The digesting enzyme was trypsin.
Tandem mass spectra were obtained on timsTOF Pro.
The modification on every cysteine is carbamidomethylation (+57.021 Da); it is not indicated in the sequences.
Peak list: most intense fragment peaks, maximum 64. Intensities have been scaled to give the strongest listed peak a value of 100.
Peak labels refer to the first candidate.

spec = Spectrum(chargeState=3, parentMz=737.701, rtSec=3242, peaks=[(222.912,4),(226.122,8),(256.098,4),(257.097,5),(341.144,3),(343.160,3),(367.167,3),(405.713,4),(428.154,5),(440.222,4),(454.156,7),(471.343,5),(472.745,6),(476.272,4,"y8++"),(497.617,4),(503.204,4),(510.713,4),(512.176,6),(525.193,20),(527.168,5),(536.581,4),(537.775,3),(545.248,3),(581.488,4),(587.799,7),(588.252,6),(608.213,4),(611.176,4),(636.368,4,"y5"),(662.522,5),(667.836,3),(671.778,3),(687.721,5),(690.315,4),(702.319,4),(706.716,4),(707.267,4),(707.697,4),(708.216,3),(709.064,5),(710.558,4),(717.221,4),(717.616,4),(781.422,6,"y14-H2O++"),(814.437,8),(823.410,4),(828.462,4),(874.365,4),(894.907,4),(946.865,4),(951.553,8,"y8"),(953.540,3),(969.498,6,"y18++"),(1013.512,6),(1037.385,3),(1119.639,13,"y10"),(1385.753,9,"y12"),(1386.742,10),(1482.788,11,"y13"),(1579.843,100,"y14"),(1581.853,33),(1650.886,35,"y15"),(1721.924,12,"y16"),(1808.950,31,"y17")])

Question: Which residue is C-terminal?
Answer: Lysine, K.

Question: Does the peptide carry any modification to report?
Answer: The answer is no.

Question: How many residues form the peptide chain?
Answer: Peptide length = 21 residues.

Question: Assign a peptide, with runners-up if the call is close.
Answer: EGSESAAPPHEPATLTFTIQK [99%]

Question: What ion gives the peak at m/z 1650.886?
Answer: m/z 1650.886 is due to y15, that is, the last 15 residues (APPHEPATLTFTIQK), charge 1+.

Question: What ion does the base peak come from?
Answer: Peak m/z 1579.843 -> y14: the last 14 residues (PPHEPATLTFTIQK), charge 1+.

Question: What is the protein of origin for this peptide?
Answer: Sex hormone-binding globulin (shbg, A0A6P6QHK5, Carassius auratus), residues 282 to 302.

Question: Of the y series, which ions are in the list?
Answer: y5, y8, y10, y12, y13, y14, y15, y16, y17 and y18.